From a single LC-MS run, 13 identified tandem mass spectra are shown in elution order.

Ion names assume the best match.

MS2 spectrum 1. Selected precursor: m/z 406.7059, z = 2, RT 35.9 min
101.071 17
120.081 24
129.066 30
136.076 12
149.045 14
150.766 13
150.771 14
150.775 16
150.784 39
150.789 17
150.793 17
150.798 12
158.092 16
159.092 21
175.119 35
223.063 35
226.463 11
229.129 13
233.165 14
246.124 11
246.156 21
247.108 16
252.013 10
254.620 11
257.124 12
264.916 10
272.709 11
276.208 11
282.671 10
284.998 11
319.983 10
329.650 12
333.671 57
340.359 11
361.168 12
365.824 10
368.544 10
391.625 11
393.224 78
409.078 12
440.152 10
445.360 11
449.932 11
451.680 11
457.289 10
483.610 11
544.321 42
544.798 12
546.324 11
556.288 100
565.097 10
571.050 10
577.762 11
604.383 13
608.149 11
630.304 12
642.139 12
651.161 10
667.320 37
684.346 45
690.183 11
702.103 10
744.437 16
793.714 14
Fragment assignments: 556.288 (y4); 393.224 (y3); 684.346 (y5); 667.320 (y5-NH3); 175.119 (y1); 129.066 (b2); 120.081 (imm. F); 246.156 (y2); 101.071 (a2); 158.092 (y1-NH3); 229.129 (a3); 257.124 (b3); 136.076 (imm. Y)
Peptide: GAQYFAR
Chance of being right: 99%

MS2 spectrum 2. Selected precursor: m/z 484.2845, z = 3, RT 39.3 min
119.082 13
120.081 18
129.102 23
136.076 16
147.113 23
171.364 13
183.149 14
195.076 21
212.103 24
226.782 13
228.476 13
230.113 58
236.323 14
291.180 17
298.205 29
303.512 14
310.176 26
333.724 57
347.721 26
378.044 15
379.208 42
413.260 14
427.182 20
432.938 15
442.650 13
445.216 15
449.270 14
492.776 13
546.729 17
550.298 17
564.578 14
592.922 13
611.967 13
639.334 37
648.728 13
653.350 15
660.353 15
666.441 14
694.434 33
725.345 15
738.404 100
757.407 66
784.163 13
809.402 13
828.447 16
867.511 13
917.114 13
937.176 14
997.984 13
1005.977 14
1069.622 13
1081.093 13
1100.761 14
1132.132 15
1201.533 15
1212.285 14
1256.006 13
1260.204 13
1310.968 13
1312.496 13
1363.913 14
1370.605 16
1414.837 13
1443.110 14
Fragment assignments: 757.407 (y7); 379.208 (y7++); 694.434 (b6); 347.721 (b6++); 129.102 (y1-H2O); 147.113 (y1); 828.447 (y8); 660.353 (y6); 666.441 (a6); 413.260 (b3)
Peptide: RKQPLAPEAEIAK
Chance of being right: 90%

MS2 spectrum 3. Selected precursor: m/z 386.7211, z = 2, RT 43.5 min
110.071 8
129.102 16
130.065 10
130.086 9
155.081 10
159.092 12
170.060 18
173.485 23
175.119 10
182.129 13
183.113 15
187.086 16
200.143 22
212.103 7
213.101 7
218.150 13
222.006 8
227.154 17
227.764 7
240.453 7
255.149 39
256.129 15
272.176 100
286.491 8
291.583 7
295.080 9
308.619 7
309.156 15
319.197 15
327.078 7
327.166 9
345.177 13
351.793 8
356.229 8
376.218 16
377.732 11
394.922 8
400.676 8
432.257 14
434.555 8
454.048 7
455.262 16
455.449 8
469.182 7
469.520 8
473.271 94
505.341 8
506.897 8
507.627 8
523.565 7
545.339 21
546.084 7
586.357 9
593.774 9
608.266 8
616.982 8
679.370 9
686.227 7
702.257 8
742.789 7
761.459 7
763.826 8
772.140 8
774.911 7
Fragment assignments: 272.176 (a2); 473.271 (y5); 455.262 (y5-H2O); 129.102 (y1-H2O); 376.218 (y4); 319.197 (y3); 256.129 (int PGT); 218.150 (y2); 159.092 (imm. W); 327.166 (int PGTA); 130.086 (y1-NH3); 586.357 (y6)
Peptide: WIPGTAK
Chance of being right: 99%

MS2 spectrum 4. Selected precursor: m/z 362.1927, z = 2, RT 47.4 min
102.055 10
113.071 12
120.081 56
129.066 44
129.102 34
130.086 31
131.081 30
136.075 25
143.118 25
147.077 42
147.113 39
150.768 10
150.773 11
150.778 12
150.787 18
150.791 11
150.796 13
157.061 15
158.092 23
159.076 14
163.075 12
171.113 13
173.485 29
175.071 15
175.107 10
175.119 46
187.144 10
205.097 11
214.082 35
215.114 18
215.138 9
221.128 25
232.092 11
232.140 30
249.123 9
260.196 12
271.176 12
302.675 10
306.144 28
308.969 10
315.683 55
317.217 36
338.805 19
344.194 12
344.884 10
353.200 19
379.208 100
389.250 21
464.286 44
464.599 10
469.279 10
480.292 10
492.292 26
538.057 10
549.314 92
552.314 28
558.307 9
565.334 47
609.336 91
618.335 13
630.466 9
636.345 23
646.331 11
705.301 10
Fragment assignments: 379.208 (y3); 549.314 (y5); 120.081 (imm. F); 175.119 (y1); 147.077 (a2); 214.082 (b3-H2O); 232.140 (y2); 492.292 (y4); 158.092 (y1-NH3); 636.345 (y6); 215.114 (y2-NH3); 175.071 (b2); 157.061 (b2-H2O); 618.335 (y6-H2O); 232.092 (b3)
Peptide: SSGLFGR
Chance of being right: 99%

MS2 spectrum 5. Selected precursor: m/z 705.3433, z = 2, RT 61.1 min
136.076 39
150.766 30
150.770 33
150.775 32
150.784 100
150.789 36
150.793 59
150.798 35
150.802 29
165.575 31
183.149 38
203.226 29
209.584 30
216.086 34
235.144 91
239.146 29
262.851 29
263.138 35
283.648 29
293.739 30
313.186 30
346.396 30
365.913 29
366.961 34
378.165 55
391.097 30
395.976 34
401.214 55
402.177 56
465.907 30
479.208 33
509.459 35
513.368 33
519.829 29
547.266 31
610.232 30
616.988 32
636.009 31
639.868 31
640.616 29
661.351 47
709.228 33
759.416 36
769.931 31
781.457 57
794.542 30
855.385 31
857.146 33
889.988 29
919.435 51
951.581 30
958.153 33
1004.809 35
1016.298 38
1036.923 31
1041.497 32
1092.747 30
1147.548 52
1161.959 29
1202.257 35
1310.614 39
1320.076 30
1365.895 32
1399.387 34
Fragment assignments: 235.144 (a2); 378.165 (b3); 1147.548 (y11); 919.435 (y9); 661.351 (y7); 136.076 (imm. Y); 1310.614 (y12); 263.138 (b2)
Peptide: VYDLEEGSGAEIK
Chance of being right: 90%

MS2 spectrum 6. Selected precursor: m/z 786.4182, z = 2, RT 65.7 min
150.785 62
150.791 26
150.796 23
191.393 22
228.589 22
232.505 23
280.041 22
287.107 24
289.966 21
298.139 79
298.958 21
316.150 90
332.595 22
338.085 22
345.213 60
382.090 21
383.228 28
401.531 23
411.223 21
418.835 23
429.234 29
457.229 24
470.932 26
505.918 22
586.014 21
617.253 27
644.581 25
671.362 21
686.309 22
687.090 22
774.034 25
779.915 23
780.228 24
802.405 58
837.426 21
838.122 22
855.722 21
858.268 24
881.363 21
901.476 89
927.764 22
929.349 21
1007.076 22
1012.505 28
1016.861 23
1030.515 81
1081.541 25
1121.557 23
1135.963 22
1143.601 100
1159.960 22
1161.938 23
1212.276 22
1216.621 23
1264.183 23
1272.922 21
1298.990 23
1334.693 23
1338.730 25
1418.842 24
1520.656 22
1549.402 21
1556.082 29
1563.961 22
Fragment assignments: 1143.601 (y10); 316.150 (b3); 901.476 (y8); 1030.515 (y9); 298.139 (b3-H2O); 345.213 (y3); 802.405 (y7); 429.234 (b4); 1012.505 (y9-H2O); 671.362 (b6); 411.223 (b4-H2O)
Peptide: VDTILEVSQNQPTK
Chance of being right: 90%

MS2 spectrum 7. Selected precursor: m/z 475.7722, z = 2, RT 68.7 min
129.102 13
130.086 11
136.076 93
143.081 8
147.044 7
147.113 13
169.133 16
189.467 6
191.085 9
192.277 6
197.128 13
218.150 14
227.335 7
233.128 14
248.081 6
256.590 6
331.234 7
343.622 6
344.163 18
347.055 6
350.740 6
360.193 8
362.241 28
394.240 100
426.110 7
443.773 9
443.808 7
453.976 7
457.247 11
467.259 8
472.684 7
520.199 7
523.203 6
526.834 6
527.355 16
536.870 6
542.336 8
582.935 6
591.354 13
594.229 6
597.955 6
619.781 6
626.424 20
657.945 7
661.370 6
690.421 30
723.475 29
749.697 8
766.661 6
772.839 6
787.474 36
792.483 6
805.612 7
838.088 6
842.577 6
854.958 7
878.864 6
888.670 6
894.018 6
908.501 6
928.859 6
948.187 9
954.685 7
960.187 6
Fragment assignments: 394.240 (y7++); 136.076 (imm. Y); 787.474 (y7); 690.421 (y6); 723.475 (y7-CH4SO); 362.241 (y7-CH4SO++); 626.424 (y6-CH4SO); 344.163 (int PVM(ox)); 169.133 (int PV-CO); 527.355 (y5-CH4SO); 233.128 (a2); 218.150 (y2); 147.113 (y1); 197.128 (int PV); 129.102 (y1-H2O); 591.354 (y5); 130.086 (y1-NH3); 457.247 (int PVM(ox)L); 443.773 (prec-CH4SO++); 467.259 (prec-NH3++); 360.193 (b3); 331.234 (y3)
Peptide: YPVM(ox)LLAK
Chance of being right: 99%

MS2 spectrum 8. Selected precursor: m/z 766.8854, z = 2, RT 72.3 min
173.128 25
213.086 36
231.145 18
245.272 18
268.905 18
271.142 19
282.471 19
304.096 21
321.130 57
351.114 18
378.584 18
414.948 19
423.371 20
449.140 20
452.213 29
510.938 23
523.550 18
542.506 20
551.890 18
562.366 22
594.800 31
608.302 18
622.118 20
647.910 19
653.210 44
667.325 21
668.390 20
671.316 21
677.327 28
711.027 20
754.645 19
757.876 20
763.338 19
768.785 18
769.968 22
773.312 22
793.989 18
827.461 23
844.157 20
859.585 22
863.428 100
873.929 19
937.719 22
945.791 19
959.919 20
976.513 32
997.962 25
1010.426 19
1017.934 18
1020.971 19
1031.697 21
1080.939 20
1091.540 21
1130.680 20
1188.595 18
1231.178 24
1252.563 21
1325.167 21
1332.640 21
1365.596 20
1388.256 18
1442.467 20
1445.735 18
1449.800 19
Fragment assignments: 863.428 (y8); 976.513 (y9); 594.800 (y11++); 677.327 (y6); 173.128 (a2); 1332.640 (y13); 1091.540 (y10); 757.876 (prec-H2O++); 271.142 (int VNG); 1188.595 (y11)
Peptide: VTSGPDLSVEVNGMK
Chance of being right: 90%

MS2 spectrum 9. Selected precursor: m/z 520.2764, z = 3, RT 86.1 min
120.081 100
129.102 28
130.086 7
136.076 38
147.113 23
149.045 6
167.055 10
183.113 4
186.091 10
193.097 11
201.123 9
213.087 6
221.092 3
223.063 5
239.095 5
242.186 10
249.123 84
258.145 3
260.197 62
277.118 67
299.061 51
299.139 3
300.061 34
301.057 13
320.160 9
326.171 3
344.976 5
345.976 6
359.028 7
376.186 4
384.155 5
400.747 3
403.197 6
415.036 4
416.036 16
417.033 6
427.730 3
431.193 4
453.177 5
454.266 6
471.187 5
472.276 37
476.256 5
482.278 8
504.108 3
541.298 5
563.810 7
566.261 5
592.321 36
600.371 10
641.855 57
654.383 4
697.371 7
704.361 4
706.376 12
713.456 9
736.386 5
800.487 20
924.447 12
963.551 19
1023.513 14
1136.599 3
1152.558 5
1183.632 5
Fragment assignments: 120.081 (imm. F); 249.123 (a2); 277.118 (b2); 260.197 (y2); 641.855 (y11++); 136.076 (imm. Y); 472.276 (y4); 592.321 (y10++); 129.102 (y1-H2O); 147.113 (y1); 800.487 (y7); 963.551 (y8); 706.376 (y12++); 193.097 (int GY-CO); 600.371 (y5); 242.186 (y2-H2O); 713.456 (y6); 320.160 (int VGY); 201.123 (int SL); 482.278 (y8++); 130.086 (y1-NH3); 563.810 (y9++); 697.371 (y12-H2O++); 213.087 (int PD); 454.266 (y4-H2O); 471.187 (int GYYS); 1183.632 (y10); 384.155 (int GYY); 183.113 (int SL-H2O); 376.186 (b3); 221.092 (int GY); 326.171 (int PDI); 400.747 (y7++)
Peptide: FEVGYYSLKPDIK
Chance of being right: 99%

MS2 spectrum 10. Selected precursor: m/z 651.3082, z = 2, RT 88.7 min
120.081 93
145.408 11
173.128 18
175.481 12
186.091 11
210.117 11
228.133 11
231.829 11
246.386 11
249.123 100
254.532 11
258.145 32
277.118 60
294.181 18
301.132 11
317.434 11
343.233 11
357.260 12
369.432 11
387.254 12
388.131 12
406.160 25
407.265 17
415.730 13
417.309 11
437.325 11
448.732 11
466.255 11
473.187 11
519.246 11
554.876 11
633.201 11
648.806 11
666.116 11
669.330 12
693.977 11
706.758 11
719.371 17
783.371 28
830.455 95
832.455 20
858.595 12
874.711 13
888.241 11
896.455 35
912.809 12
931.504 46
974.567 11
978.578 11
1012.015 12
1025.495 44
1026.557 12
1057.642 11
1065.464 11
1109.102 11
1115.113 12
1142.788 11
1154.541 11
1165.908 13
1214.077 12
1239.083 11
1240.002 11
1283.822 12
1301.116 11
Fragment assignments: 249.123 (a2); 120.081 (imm. F); 277.118 (b2); 1025.495 (y8); 896.455 (y7); 783.371 (y6); 406.160 (b3); 832.455 (y7-CH4SO); 294.181 (y2); 407.265 (y3); 719.371 (y6-CH4SO); 669.330 (y5); 519.246 (b4); 1154.541 (y9); 448.732 (y7++)
Peptide: FEELNM(ox)DLFK
Chance of being right: 99%

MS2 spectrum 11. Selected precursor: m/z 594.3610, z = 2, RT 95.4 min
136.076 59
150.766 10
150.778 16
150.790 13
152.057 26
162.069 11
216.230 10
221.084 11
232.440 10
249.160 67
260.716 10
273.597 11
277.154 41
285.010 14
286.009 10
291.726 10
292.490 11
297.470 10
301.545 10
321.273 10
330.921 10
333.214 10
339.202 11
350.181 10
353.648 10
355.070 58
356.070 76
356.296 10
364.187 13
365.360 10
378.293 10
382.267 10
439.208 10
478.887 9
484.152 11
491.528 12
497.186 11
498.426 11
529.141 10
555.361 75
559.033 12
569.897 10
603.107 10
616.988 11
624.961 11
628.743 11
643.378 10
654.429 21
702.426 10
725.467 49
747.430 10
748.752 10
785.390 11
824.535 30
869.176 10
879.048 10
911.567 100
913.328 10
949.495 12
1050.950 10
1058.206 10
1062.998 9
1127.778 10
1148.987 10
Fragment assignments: 911.567 (y9); 555.361 (y5); 249.160 (a2); 136.076 (imm. Y); 725.467 (y7); 277.154 (b2); 824.535 (y8); 654.429 (y6); 364.187 (b3)
Peptide: YLSVAVPLAVR
Chance of being right: 99%

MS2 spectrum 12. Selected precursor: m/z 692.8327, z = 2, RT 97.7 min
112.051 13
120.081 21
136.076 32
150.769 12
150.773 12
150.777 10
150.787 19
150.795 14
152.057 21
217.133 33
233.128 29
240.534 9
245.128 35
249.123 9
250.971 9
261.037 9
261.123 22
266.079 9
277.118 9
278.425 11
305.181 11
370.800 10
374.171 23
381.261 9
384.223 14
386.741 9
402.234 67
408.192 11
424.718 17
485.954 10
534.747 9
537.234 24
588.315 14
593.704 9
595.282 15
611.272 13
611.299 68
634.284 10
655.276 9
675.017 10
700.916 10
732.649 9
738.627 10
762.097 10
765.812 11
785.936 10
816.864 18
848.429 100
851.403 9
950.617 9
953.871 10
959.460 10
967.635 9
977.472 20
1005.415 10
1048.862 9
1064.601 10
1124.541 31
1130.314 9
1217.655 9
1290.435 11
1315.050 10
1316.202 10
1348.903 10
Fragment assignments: 848.429 (y7); 611.299 (y10++); 402.234 (y4); 245.128 (int PF); 217.133 (int PF-CO); 136.076 (imm. Y); 1124.541 (y9); 233.128 (a2); 537.234 (b4); 374.171 (int PFE); 261.123 (b2); 120.081 (imm. F); 977.472 (y8); 424.718 (y7++); 588.315 (y5); 384.223 (y4-H2O); 408.192 (b3); 305.181 (y3); 959.460 (y8-H2O); 634.284 (b5); 249.123 (int FE-CO); 277.118 (int FE)
Peptide: YPFEPYWPSAK
Chance of being right: 99%

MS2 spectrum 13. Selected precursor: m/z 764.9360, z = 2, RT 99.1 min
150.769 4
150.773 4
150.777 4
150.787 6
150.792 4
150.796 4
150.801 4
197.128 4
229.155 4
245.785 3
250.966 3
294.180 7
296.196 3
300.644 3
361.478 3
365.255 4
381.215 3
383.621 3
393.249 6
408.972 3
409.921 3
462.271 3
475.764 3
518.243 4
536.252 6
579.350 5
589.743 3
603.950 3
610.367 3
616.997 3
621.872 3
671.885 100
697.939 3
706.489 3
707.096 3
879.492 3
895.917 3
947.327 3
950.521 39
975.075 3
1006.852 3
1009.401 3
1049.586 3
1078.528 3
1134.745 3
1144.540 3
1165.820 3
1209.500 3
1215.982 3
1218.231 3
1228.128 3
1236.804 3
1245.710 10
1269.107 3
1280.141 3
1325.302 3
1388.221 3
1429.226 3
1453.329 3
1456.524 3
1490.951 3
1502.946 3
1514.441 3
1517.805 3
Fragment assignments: 671.885 (y13++); 950.521 (y9); 1245.710 (y12); 294.180 (int PPV); 393.249 (int PPVV); 579.350 (b6); 197.128 (int PV); 475.764 (y9++); 1049.586 (y10); 462.271 (b5-H2O); 610.367 (y6); 381.215 (b4); 296.196 (int PVV)
Peptide: VSPPVVPGWGPLPAR
Chance of being right: 90%

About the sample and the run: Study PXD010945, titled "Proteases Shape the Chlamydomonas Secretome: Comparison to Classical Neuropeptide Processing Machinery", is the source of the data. In terms of species, the sample is from Chlamydomonas reinhardtii. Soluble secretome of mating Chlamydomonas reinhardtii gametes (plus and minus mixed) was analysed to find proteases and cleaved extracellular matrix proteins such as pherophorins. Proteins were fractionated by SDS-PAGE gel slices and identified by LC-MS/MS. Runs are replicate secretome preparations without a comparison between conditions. Sample conditions: material: soluble secretome of mating gametes; extract: SDS-PAGE gel slice, tryptic digest. Enzyme used for proteolysis: trypsin. Which instrument? Orbitrap Fusion.